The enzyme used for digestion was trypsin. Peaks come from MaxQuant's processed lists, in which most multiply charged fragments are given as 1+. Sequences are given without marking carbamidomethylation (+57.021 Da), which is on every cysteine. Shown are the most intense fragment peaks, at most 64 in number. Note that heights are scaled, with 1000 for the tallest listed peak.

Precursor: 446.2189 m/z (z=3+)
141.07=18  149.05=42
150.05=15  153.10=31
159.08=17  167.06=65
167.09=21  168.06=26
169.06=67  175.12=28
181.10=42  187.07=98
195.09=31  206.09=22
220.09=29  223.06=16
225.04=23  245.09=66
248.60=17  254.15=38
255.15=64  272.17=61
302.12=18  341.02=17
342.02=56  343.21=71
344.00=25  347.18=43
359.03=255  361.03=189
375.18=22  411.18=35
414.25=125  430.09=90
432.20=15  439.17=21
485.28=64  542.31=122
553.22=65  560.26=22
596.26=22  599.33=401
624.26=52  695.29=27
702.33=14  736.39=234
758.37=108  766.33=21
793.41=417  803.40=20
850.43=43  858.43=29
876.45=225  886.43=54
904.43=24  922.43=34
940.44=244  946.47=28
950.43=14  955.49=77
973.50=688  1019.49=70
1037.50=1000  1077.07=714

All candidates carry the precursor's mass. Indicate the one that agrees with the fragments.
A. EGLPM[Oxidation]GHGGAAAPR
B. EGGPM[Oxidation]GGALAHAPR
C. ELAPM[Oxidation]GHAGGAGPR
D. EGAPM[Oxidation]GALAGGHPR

Best fit: A

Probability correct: 99%
Assigned peaks: 159.08 -> a2; 167.09 -> int(GH-CO); 169.06 -> b2-H2O; 175.12 -> y1; 187.07 -> b2; 195.09 -> int(GH); 245.09 -> int(PM[Oxidation]); 255.15 -> y2-NH3; 272.17 -> y2; 302.12 -> int(PM[Oxidation]G); 343.21 -> y3; 414.25 -> y4; 439.17 -> int(PM[Oxidation]GH); 485.28 -> y5; 542.31 -> y6; 553.22 -> int(PM[Oxidation]GHGG); 599.33 -> y7; 736.39 -> y8; 793.41 -> y9; 876.45 -> y10-CH4SO; 940.44 -> y10; 973.50 -> y11-CH4SO; 1037.50 -> y11